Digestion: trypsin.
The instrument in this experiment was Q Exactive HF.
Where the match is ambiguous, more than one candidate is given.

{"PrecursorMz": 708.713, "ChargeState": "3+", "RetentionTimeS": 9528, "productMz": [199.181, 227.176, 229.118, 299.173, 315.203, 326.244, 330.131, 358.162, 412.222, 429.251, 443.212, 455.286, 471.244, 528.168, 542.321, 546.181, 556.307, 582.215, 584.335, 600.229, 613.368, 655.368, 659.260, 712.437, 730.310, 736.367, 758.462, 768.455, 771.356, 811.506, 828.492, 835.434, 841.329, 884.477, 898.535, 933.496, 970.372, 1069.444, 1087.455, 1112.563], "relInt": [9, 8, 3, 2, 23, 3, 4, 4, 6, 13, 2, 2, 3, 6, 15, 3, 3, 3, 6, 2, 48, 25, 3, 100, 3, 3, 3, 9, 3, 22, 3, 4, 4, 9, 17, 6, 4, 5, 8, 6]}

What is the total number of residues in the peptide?
20 residues.

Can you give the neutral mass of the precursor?
Multiplying (m/z − 1.00728) by 3 gives a neutral mass of 2123.117 Da.

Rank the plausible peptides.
{"LIVEEAINDDNSVVALNPAK": 0.99}

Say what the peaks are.
a2 199.18
b2 227.18
int(VE) 229.12
int(AIN) 299.17
y3 315.20
b3 326.24
int(EEA) 330.13
int(VEE) 358.16
y4-NH3 412.22
y4 429.25
int(EEAI) 443.21
b4 455.29
int(IVEE) 471.24
y5 542.32
b5 584.34
y6 613.37
b6 655.37
y7 712.44
b7 768.46
y8 811.51
y16++ 835.43
y9 898.54
b10 1112.56

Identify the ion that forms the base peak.
mz=712.437; ion=y7; description=the last 7 residues (VALNPAK), charge 1+

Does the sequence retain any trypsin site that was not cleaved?
None.

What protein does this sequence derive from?
Cell division protein CDC48CY (TGVEG_273090, B9PFU8, Toxoplasma gondii), residues 28 to 47; number of other genes with the same peptide: 1.